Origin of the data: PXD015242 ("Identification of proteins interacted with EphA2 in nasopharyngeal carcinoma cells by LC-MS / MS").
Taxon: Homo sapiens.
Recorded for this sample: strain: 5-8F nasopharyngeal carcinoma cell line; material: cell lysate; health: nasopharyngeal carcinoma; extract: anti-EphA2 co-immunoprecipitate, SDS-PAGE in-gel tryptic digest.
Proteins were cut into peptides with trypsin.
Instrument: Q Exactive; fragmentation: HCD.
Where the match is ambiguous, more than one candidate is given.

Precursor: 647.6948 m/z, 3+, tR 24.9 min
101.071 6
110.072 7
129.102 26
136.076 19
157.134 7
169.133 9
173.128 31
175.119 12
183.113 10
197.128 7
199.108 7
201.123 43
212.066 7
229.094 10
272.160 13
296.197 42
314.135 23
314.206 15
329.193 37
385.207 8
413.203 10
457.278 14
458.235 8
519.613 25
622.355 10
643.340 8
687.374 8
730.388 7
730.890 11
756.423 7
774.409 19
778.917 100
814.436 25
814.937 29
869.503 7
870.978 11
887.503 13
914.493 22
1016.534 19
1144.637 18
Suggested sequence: ISLAPTDVKELSTKEPGR (confidence 99%)
Mods: none
Mass error: +2.4 ppm
Intensity explained: 76%
Source protein: Ataxin-2-like protein (ATXN2L, Q8WWM7)
Protein's organism: Homo sapiens
Neutral mass: 1940.063 Da
Residues whose order the peaks leave open: T6-D7, T13-K14, P16-G17
Interpreted peaks: a2 (173.13); y1 (175.12); b2-H2O (183.11); internal PT (199.11); b2 (201.12); internal SLA (272.16); b3-H2O (296.20); internal PTD (314.14); b3 (314.21); y3 (329.19); internal PTDV (413.20); y4 (458.24); y11^2+ (622.36); y6 (687.37); y13^2+ (730.39); y13^2+ iso1 (730.89); y7 (774.41); y14^2+ (778.92); y15^2+ (814.44); y15^2+ iso1 (814.94); y16^2+ (870.98); y8 (887.50); y17^2+ (914.49); y9 (1016.53); y10 (1144.64)